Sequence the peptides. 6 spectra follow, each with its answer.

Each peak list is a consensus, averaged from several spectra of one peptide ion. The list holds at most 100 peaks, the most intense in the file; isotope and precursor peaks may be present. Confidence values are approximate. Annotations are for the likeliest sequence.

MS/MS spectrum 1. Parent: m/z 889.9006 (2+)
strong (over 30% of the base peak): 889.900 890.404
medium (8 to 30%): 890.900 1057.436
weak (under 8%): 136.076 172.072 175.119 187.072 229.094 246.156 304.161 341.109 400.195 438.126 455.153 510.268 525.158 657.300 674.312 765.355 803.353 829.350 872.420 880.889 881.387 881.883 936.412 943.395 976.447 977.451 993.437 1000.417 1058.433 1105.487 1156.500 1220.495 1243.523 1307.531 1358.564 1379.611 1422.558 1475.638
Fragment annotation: y1 at 175.119; y2 at 304.161; y6 at 674.312; y7 at 803.353; y12 at 1379.611; b3 at 400.195; b8 at 976.447; b9 at 1105.487; b13 at 1475.638; y9-NH3 at 1000.417; precursor-H2O^2+ at 880.889; precursor-NH3^2+ at 881.387; precursor^2+ at 889.900; immonium Y at 136.076; precursor-NH3^2+ 13C at 881.883; precursor^2+ 13C at 890.404; precursor^2+ 13C2 at 890.900; b8 13C at 977.451
Peptide call: RQDQAYVDESGPEER (confidence 0.90)
Residues the ladder does not order: R1-D3, Q4-D8, S10-E13

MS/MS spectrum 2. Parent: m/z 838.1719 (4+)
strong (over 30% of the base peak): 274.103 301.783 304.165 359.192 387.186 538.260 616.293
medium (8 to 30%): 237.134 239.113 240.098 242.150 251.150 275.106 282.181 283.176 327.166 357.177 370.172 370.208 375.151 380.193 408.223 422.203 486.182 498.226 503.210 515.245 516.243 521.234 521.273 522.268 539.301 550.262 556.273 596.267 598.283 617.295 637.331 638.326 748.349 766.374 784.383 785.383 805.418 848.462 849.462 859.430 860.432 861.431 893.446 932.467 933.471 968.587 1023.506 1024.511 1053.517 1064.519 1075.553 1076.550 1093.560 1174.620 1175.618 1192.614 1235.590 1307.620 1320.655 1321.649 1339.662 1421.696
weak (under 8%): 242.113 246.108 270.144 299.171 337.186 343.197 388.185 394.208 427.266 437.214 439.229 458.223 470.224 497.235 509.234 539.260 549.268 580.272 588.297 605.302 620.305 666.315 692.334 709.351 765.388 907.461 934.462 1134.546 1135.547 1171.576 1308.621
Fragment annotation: y2 at 304.165; y5 at 549.268; y8 at 859.430; b3 at 274.103; b4 at 387.186; b5 at 515.245; b6 at 616.293; b8 at 784.383; b11 at 1023.506; b5-H2O at 497.235; b6-H2O at 598.283; b8-H2O at 766.374; b10-H2O at 934.462; b14-H2O at 1307.620; b15-NH3 at 1421.696; a3 at 246.108; a4 at 359.192; a6 at 588.297; TPA internal at 270.144; PAI internal at 282.181; QTP internal at 327.166; PAPA internal at 337.186; IQT internal at 343.197; DIQ internal at 357.177; IQQ internal at 370.208; SATQ internal at 388.185; PAPAA internal at 408.223; QPNV internal at 439.229; DIQT internal at 458.223; PAPAAN internal at 522.268; PNVSGT internal at 556.273; b3 13C at 275.106; b6 13C at 617.295; b8 13C at 785.383; y8 13C at 860.432; b11 13C at 1024.511; b14-H2O 13C at 1308.621
Peptide call: SADIQTPAPAANTSISATQQPAIQQPNVSGTVW (confidence 0.90)
Residues the ladder does not order: S1-D3, P7-A8, P9-A11, N12-Q25, P26-V28, S29-T31, V32-W33

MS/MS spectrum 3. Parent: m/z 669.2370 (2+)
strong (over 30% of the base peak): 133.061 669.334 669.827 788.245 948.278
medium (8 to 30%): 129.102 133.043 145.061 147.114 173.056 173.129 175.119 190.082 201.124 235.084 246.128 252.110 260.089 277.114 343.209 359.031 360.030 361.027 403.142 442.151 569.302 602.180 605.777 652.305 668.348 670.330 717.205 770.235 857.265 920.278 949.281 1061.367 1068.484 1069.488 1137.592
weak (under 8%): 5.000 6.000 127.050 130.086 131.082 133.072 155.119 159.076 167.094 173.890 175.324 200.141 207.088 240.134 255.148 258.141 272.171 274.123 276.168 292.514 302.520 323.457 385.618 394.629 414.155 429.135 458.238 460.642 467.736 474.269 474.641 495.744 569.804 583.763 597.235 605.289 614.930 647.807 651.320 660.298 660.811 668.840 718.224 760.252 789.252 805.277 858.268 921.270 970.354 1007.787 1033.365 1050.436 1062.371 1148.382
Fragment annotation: y1 at 133.061; y2 at 190.082; y3 at 277.114; b4 at 442.151; b5 at 602.180; b6 at 717.205; b7 at 788.245; b7^2+ at 394.629; b8 at 948.278; b8^2+ at 474.641; b9 at 1061.367; b10 at 1148.382; y2-NH3 at 173.056; y3-NH3 at 260.089; b7-H2O at 770.235; b7-H2O^2+ at 385.618; a4 at 414.155; a7 at 760.252; a8 at 920.278; a9 at 1033.365; ISG-H2O internal at 240.134; ISG internal at 258.141; immonium C(cam) at 133.043; b7 13C at 789.252; a8 13C at 921.270; b8 13C at 949.281; b9 13C at 1062.371
Peptide call: SC(cam)GHC(cam)DAC(cam)ISGN (confidence 0.99)
Residues the ladder does not order: S1-H4

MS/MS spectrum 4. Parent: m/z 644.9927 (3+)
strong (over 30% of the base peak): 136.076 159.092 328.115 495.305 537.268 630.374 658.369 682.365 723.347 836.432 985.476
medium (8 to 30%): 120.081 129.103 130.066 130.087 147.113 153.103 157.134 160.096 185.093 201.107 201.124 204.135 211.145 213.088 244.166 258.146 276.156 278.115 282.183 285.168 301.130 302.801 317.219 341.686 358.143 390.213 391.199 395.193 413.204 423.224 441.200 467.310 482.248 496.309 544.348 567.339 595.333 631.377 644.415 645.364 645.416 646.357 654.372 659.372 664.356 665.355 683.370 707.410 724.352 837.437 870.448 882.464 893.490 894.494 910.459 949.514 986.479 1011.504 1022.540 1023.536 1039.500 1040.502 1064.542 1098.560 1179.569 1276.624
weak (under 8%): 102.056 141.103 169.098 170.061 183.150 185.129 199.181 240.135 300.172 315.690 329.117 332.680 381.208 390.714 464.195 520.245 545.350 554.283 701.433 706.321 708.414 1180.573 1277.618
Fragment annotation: y1 at 147.113; y2 at 204.135; y3 at 317.219; b5 at 482.248; b6 at 595.333; b7 at 682.365; b7^2+ at 341.686; b8^2+ at 390.213; b9 at 910.459; b10 at 1039.500; y1-H2O at 129.103; y1-NH3 at 130.087; b7-H2O at 664.356; b7-H2O^2+ at 332.680; b8-H2O^2+ at 381.208; a6 at 567.339; a7 at 654.372; a9 at 882.464; a10 at 1011.504; GIS-H2O internal at 240.135; GIS internal at 258.146; PME internal at 358.143; immonium E at 102.056; immonium Y at 136.076; immonium W at 159.092; immonium W 13C at 160.096; b8^2+ 13C at 390.714; b7-H2O 13C at 665.355; b7 13C at 683.370; b10 13C at 1040.502
Peptide call: RPGNGISPMEWYN(deam)LLGK (confidence 0.99)
Residues the ladder does not order: R1-G5, W11-L14

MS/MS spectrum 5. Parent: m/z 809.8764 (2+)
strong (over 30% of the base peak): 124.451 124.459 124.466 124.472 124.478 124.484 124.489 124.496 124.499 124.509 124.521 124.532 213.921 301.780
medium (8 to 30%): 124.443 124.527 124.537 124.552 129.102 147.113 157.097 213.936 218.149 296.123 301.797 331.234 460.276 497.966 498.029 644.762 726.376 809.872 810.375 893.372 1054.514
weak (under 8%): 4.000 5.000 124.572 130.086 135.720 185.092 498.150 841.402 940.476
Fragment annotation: y1 at 147.113; y2 at 218.149; y3 at 331.234; y4 at 460.276; y6 at 726.376; y7 at 841.402; y8 at 940.476; y9 at 1054.514; b2 at 185.092; b8 at 893.372; b11^2+ at 644.762; y1-H2O at 129.102; y1-NH3 at 130.086; b3-H2O at 296.123; a2 at 157.097; precursor^2+ at 809.872; precursor^2+ 13C at 810.375
Peptide call: SPENHNVDHEEIAK (confidence 0.90)
Residues the ladder does not order: S1-P2, E3-H5, H9-E10

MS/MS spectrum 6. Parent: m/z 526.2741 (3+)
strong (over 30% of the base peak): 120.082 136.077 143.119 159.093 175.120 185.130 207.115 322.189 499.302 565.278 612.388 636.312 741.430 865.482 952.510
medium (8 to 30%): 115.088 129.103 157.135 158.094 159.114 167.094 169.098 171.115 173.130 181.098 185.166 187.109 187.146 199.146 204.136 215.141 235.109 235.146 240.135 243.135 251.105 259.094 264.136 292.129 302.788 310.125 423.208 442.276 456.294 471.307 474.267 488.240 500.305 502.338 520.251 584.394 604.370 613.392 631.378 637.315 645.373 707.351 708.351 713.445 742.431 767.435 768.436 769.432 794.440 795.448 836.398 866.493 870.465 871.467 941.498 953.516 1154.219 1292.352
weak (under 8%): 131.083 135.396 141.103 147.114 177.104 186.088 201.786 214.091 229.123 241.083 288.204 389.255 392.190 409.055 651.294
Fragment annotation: y1 at 175.120; y2 at 322.189; y4 at 565.278; y5 at 636.312; y6 at 707.351; y7 at 836.398; b5 at 499.302; b6 at 612.388; b7 at 741.430; b8 at 870.465; b9 at 941.498; y1-NH3 at 158.094; a5 at 471.307; a6 at 584.394; a7 at 713.445; immonium F at 120.082; b5 13C at 500.305; b6 13C at 613.392; y5 13C at 637.315; y6 13C at 708.351; b7 13C at 742.431; b8 13C at 871.467
Peptide call: RLTGALEEAANEFR (confidence 0.99)
Residues the ladder does not order: R1-A5, N11-E12

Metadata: organism=Escherichia coli. Fragmentation was carried out by HCD.